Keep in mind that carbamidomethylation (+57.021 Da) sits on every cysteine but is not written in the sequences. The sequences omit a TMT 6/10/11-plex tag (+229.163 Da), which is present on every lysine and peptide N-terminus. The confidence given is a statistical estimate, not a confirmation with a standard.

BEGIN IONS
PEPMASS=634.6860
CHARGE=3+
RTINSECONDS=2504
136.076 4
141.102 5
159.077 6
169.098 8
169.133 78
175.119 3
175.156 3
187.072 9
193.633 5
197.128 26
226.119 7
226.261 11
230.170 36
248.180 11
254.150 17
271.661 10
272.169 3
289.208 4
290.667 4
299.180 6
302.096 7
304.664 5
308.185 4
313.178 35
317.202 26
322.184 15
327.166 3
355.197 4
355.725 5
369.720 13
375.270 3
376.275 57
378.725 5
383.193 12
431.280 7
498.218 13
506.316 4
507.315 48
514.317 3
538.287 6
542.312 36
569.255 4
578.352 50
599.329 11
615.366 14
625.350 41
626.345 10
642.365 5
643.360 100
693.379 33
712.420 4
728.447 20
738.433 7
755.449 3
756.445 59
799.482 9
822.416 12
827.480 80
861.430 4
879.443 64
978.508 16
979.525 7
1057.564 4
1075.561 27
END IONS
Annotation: 376.275 (y1), 507.315 (y2), 578.352 (y3), 693.379 (y4), 822.416 (y5), 879.443 (y6), 978.508 (y7), 1075.561 (y8), 538.287 (y8 2+), 317.202 (b1), 542.312 (b3), 643.360 (b4), 756.445 (b5), 827.480 (b6), 861.430 (y6-H2O), 625.350 (b4-H2O), 738.433 (b5-H2O), 289.208 (a1), 514.317 (a3), 615.366 (a4), 728.447 (a5), 799.482 (a6), 141.102 (internal AP-CO), 159.077 (internal GE-CO), 169.098 (internal AP), 169.133 (internal PV-CO), 187.072 (internal GE), 197.128 (internal PV), 226.119 (internal PQ), 254.150 (internal PVG), 302.096 (internal GED), 327.166 (internal PQT), 383.193 (internal PVGE), 498.218 (internal PVGED), 569.255 (internal PVGEDA), 230.170 (cleaved tag)
Leading candidate: SPQTLAPVGEDAMK
Match probability: 0.99
Mass error: +1.5 ppm
Share of listed intensity explained: 82%
Source protein: Symplekin (SYMPK, Q92797)
Protein positions: 1243-1256
Precursor neutral mass: 1901.036 Da

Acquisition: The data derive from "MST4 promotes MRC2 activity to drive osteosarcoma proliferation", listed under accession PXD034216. The biological material was derived from Homo sapiens. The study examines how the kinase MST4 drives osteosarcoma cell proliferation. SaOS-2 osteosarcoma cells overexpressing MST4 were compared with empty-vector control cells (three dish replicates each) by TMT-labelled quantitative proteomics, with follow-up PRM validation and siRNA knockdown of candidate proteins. enzyme=trypsin. Which instrument and fragmentation? Orbitrap Fusion and HCD.